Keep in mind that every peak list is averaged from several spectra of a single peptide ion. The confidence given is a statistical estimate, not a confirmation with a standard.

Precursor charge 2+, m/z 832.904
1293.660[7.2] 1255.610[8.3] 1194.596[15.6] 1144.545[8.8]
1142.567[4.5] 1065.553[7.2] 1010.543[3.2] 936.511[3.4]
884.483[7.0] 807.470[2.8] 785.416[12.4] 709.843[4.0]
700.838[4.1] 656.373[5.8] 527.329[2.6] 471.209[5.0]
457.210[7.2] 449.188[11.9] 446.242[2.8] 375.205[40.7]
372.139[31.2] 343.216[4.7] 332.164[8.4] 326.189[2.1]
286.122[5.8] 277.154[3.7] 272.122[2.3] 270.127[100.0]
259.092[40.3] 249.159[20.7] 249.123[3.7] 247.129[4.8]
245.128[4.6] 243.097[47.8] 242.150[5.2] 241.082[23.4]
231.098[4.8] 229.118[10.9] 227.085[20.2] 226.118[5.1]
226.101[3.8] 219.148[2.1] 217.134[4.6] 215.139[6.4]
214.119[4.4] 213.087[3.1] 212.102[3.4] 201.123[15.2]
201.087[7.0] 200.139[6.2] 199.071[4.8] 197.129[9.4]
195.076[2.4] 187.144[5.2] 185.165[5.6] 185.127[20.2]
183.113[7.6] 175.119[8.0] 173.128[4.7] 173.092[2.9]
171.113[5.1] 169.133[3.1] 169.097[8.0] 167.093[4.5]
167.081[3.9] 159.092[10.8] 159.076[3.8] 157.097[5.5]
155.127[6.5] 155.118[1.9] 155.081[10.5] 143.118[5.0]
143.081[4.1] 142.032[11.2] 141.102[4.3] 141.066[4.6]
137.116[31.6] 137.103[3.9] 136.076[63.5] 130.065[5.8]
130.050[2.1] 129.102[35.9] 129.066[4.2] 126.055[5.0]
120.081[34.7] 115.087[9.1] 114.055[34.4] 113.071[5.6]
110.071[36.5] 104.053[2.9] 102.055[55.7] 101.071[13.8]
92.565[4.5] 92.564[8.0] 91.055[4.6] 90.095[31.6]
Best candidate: (+42.01)-AEEVEEERLKYLD (confidence 99%)
Mods: acetylation on the N-terminus
Intensity explained: 27%
Residues the ladder does not order: R8-K10, L12-D13
What each peak is:
- immonium Y, 136.076
- immonium E, 102.055
- b2+, 243.097
- b1+, 114.055
- b3+, 372.139
- y9+, 1194.596
- y2-H2O+, 229.118
- b10+, 1255.610
- y8+, 1065.553
- y10+, 1293.660
- b4+, 471.209
- y2+, 247.129
- b11-H2O++, 700.838
- b11++, 709.843
- y7+, 936.511
- y6+, 807.470
- internal-ERLK, 527.329

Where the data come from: The sample was prepared from Escherichia coli. Fragmentation method: HCD.